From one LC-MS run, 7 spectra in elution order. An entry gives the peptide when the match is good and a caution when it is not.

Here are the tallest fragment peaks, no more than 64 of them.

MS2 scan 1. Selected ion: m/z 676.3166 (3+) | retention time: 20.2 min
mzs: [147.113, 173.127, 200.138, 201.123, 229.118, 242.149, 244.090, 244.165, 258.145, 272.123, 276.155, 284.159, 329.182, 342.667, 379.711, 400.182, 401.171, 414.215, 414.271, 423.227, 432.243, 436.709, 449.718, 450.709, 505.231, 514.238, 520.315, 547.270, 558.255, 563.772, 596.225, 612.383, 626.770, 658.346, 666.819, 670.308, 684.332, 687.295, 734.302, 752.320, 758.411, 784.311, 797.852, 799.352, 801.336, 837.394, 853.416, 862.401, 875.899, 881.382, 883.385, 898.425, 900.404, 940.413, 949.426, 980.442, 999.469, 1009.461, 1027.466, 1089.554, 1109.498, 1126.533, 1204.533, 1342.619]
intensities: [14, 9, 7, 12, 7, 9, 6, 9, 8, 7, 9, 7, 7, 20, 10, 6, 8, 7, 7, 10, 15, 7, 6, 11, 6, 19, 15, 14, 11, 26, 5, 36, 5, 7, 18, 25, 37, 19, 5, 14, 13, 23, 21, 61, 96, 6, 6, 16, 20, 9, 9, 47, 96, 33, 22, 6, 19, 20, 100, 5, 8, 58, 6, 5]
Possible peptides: {"KAENDENVVEVDHDGVEK at M+1": "confident, 99%"}
PTMs: none | Precursor neutral mass: 2025.928 Da (M+1 peak) | Order not fixed by the main ion series: N4-D5, G15-V16
Labelled peaks: y1+ (147.113), b2+ (200.138), internal-VE-CO (201.123), internal-VE (229.118), internal-EN (244.090), y2-H2O+ (258.145), internal-DGV (272.123), y2+ (276.155), b3+ (329.182), y6++ (342.667), y7++ (400.182), b7++ (401.171), y4+ (432.243), y8++ (449.718), b8++ (450.709), y9-H2O++ (505.231), y9++ (514.238), y5+ (547.270), b5+ (558.255), y10++ (563.772), p-NH3+++ (670.308), y6+ (684.332), b6+ (687.295), b7-NH3+ (784.311), b14++ (797.852), y7+ (799.352), b7+ (801.336), b16++ (875.899), b8-NH3+ (883.385), y8+ (898.425), b8+ (900.404), b17++ (940.413), y17++ (949.426), b9+ (999.469), y9-H2O+ (1009.461), y9+ (1027.466), y10-NH3+ (1109.498), y10+ (1126.533), b12+ (1342.619)

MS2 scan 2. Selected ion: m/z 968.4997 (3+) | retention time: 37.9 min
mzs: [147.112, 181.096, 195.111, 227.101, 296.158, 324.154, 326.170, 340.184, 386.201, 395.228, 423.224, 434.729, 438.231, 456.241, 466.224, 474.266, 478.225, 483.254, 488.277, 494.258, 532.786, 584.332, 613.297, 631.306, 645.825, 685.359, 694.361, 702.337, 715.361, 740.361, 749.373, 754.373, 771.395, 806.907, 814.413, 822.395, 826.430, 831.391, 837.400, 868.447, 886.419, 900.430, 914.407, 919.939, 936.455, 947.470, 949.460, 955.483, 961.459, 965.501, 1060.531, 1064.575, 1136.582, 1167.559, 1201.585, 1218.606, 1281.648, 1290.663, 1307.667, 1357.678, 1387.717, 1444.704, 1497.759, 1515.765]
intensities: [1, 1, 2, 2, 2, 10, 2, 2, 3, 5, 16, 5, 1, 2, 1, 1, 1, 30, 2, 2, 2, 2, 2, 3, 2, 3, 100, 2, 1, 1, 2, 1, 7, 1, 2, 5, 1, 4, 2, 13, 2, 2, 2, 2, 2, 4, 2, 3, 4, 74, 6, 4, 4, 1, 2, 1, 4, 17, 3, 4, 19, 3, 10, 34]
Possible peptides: {"FSGPLEAETKPTVSAPPEVPPPADNNLK at M+1": "confident, 99%"}
PTMs: none | Precursor neutral mass: 2902.477 Da (M+1 peak) | Order not fixed by the main ion series: F1-E6, T9-K10, P11-V13, P17-E18, P22-D24, N25-L27
Labelled peaks: y1+ (147.112), internal-PP (195.111), internal-PE (227.101), internal-PPE (324.154), internal-PEV (326.170), internal-PLE (340.184), y7++ (386.201), internal-PPEV (423.224), y8++ (434.729), internal-ETKP (456.241), internal-PPPAD (478.225), y9++ (483.254), y4+ (488.277), y10++ (532.786), b6-H2O+ (613.297), b6+ (631.306), y12++ (645.825), y13-H2O++ (685.359), y13++ (694.361), b7+ (702.337), b15-H2O++ (749.373), y7-NH3+ (754.373), y7+ (771.395), b16++ (806.907), y16-NH3++ (814.413), b8+ (831.391), y8+ (868.447), b9-H2O+ (914.407), y9+ (965.501), b10+ (1060.531), y10+ (1064.575), y22++ (1136.582), y12+ (1290.663), b13+ (1357.678), y13+ (1387.717), b14+ (1444.704), b15-H2O+ (1497.759), b15+ (1515.765)

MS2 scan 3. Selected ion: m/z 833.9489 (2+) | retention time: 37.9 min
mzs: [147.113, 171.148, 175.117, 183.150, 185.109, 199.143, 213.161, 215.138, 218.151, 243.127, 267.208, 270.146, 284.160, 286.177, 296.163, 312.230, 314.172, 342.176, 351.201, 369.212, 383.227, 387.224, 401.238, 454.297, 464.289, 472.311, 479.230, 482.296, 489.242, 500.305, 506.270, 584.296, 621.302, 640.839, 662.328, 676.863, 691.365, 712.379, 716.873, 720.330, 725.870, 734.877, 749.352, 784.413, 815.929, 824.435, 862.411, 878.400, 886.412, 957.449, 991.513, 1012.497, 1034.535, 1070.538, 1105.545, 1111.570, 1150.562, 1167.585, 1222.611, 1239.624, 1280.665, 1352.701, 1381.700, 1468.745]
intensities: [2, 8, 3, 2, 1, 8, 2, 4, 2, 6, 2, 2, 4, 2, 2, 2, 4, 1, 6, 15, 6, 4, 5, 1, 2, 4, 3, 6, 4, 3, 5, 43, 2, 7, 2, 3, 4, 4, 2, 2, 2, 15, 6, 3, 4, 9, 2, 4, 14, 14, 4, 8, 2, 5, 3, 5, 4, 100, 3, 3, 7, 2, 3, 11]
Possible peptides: {"ELALQVTEHLENAAK at M+1": "leaning, 70%"}
Precursor neutral mass: 1665.883 Da (M+1 peak)
Labelled peaks: y1+ (147.113), a2+ (215.138), y2+ (218.151), a3+ (286.177), b3-H2O+ (296.163), b3+ (314.172), y12++ (676.863), y13++ (712.379), p-H2O++ (824.435), y9+ (1012.497), y10+ (1111.570), y11-NH3+ (1222.611), y11+ (1239.624), y12+ (1352.701)

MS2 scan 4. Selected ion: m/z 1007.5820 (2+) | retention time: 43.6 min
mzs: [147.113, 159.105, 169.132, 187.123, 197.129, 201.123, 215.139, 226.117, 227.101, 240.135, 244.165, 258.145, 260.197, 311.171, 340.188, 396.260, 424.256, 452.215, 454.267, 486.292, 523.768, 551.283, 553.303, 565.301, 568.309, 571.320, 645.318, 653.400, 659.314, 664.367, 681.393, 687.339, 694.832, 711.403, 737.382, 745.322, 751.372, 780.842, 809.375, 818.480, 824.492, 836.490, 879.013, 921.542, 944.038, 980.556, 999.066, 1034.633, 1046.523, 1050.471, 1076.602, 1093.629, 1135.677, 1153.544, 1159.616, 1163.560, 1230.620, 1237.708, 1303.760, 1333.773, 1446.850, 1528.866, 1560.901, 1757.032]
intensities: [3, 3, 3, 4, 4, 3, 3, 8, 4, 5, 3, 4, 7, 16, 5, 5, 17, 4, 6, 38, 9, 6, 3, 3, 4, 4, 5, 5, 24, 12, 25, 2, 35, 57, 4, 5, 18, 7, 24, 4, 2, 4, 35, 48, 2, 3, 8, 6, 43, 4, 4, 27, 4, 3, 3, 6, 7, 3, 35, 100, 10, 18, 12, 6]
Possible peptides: {"KEPVNLPTTIPIPQPELK": "confident, 99%"}
PTMs: none | Precursor neutral mass: 2013.149 Da | Order not fixed by the main ion series: K1-E2, P3-V4, P7-T8, P13-Q14, P15-E16
Labelled peaks: y1+ (147.113), internal-PV-CO (169.132), internal-PV (197.129), internal-TI (215.139), internal-PQ (226.117), internal-EP (227.101), b2-H2O+ (240.135), b2+ (258.145), y2+ (260.197), internal-PVN (311.171), internal-PEL (340.188), internal-PVNL (424.256), internal-PQPE (452.215), b4+ (454.267), y4+ (486.292), b5-NH3+ (551.283), internal-PQPEL (565.301), b5+ (568.309), a6+ (653.400), b6-NH3+ (664.367), b6+ (681.393), y6+ (711.403), y7+ (824.492), y16++ (879.013), y8+ (921.542), p-NH3++ (999.066), y9+ (1034.633), b10-NH3+ (1076.602), b10+ (1093.629), y10+ (1135.677), b12+ (1303.760), y12+ (1333.773), y13+ (1446.850), b14+ (1528.866), y14+ (1560.901), y16+ (1757.032)

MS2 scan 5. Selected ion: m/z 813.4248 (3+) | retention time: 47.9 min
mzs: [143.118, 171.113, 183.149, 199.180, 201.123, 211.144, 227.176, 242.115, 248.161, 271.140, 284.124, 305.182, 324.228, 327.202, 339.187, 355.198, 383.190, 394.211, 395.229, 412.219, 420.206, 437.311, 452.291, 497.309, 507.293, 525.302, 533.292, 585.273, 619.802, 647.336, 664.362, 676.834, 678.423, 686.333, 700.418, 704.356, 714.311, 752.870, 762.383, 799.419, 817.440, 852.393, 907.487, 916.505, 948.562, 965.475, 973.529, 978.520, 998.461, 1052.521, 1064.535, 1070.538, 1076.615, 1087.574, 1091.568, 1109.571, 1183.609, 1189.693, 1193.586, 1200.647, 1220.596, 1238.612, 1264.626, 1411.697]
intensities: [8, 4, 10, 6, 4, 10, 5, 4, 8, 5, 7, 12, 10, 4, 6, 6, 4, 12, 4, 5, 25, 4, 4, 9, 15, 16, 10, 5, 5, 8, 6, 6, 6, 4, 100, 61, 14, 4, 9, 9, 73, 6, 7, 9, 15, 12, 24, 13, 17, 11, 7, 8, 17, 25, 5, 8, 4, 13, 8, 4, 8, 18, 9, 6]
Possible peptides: {"GLSGPLPADVAMELNGVLGNLN[+0.9840]GTK": "confident, 99%"}
PTMs: deamidation on N22 | Precursor neutral mass: 2437.253 Da | Order not fixed by the main ion series: G1-L2, S3-P5, P7-V10, T24-K25
Labelled peaks: a2+ (143.118), b2+ (171.113), internal-PL-CO (183.149), internal-LS (201.123), internal-PL (211.144), internal-SGP (242.115), y2+ (248.161), internal-NGV (271.140), internal-PAD (284.124), y3+ (305.182), internal-GVLG (327.202), internal-LSGP (355.198), internal-PADV (383.190), b5-H2O+ (394.211), b5+ (412.219), y4+ (420.206), a6+ (497.309), b6-H2O+ (507.293), b6+ (525.302), y5+ (533.292), internal-PADVAM (585.273), y6+ (647.336), y7+ (704.356), y8+ (817.440), b10+ (907.487), y9+ (916.505), y10+ (973.529), b11+ (978.520), y11-NH3+ (1070.538), y11+ (1087.574), b12+ (1109.571), y12+ (1200.647), b13-H2O+ (1220.596), b13+ (1238.612)

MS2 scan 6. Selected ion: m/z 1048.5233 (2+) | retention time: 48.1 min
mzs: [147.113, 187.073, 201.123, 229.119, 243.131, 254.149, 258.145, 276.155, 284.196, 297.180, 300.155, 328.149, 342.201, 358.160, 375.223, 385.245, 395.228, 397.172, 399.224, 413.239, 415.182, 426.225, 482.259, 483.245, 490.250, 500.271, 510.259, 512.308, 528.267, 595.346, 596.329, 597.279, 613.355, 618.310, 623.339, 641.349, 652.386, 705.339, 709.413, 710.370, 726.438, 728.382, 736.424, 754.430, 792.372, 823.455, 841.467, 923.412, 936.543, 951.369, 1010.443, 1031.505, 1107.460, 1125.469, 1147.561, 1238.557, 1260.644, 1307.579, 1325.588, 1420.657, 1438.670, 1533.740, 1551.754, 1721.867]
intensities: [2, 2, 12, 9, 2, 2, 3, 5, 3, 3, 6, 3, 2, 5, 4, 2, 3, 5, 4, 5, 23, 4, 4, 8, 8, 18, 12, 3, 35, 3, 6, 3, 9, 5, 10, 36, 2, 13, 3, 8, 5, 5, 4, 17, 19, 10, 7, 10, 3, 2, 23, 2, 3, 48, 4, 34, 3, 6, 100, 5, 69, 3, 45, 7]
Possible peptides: {"DLEGLLLSLDSM[+15.9949]SSQDVEK at M+1": "fairly confident, 90%"}
PTMs: oxidation on M12 | Precursor neutral mass: 2095.032 Da (M+1 peak) | Order not fixed by the main ion series: D1-L2, L9-M12
Labelled peaks: y1+ (147.113), a2+ (201.123), b2+ (229.119), y2-H2O+ (258.145), y2+ (276.155), internal-GLL (284.196), internal-LEG (300.155), b3+ (358.160), y3+ (375.223), b4-H2O+ (397.172), internal-LEGL (413.239), b4+ (415.182), y4+ (490.250), a5+ (500.271), b5-H2O+ (510.259), b5+ (528.267), a6+ (613.355), y5+ (618.310), b6-H2O+ (623.339), b6+ (641.349), y6+ (705.339), a7+ (726.438), b7-H2O+ (736.424), b7+ (754.430), y7+ (792.372), b8-H2O+ (823.455), b8+ (841.467), b9-H2O+ (936.543)

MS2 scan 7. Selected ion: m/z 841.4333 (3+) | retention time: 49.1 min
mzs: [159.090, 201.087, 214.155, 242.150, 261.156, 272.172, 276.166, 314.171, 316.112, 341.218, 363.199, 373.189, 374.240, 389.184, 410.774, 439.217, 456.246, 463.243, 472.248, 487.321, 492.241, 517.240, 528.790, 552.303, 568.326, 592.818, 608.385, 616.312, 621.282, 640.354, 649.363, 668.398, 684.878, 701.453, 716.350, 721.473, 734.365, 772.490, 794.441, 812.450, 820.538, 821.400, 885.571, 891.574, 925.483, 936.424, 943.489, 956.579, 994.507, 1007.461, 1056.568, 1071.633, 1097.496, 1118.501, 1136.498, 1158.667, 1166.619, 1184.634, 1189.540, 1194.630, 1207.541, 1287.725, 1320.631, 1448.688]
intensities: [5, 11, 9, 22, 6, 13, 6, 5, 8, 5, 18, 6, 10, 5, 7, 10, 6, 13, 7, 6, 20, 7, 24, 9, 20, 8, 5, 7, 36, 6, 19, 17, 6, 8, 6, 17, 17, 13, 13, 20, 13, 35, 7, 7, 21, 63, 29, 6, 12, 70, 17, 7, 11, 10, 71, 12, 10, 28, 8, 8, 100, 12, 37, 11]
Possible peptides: {"QLVDIVGSM[+15.9949]LQIAEADSLEESTR at M+2": "fairly confident, 90%"}
PTMs: oxidation on M9 | Precursor neutral mass: 2521.278 Da (M+2 peak) | Order not fixed by the main ion series: Q1-L2, I5-V6, G7-S8, M9-L10, T22-R23
Labelled peaks: internal-AE (201.087), a2+ (214.155), b2+ (242.150), y2+ (276.166), internal-IAE (314.171), internal-EAD (316.112), b3+ (341.218), y3+ (363.199), internal-M[+15.9949]LQ (389.184), b4-NH3+ (439.217), b4+ (456.246), y4+ (492.241), b5-NH3+ (552.303), y5+ (621.282), b6+ (668.398), y6-H2O+ (716.350), y6+ (734.365), b8-H2O+ (794.441), b8+ (812.450), y7+ (821.400), y8+ (936.424), y9+ (1007.461), y10-H2O+ (1118.501), y10+ (1136.498), y11-H2O+ (1189.540), y11+ (1207.541), y12+ (1320.631), y13+ (1448.688)

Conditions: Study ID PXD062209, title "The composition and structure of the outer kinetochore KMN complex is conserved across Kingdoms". The sample was prepared from Arabidopsis thaliana. Sample details: material: cell suspension culture; extract: GSrhino affinity purification, on-bead digest. Proteolytic enzyme: trypsin. The measurements were made on Q Exactive.